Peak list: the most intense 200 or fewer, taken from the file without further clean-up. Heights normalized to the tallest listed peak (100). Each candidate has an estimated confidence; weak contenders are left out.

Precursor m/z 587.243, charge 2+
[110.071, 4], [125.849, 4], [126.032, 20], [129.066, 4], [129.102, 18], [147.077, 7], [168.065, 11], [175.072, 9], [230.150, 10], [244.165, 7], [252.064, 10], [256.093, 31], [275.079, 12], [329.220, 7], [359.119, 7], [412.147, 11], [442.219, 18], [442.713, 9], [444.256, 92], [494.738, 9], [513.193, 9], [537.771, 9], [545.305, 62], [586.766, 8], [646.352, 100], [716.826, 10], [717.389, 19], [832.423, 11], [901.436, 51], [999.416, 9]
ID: SSS(ph)DATTPATR, 98%
Chemical formula: C42H73N14O23P; Intensity explained: 64%; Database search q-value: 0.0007; Protein match: Poly [ADP-ribose] polymerase (A0A913YTP7); Residues: 262-272; Species: Exaiptasia diaphana; Stretches of unproven order: P8-R11
What each peak is: y6 = 646.352; y4 = 444.256; y5 = 545.305; y9-H3PO4 = 901.436; y7 = 717.389; y8 = 832.423; y9 = 999.416; y10-H3PO4^2 = 494.738; b2 = 175.072; a2 = 147.077; b4-H3PO4 = 359.119

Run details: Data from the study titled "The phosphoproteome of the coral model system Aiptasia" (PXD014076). Sample from Exaiptasia diaphana. Sample details: material: whole anemones; extract: TiO2 phosphopeptide enrichment after high pH fractionation. The proteins were cleaved with trypsin. Fragment m/z values are singly charged equivalents where a charge could be assigned, and as recorded otherwise.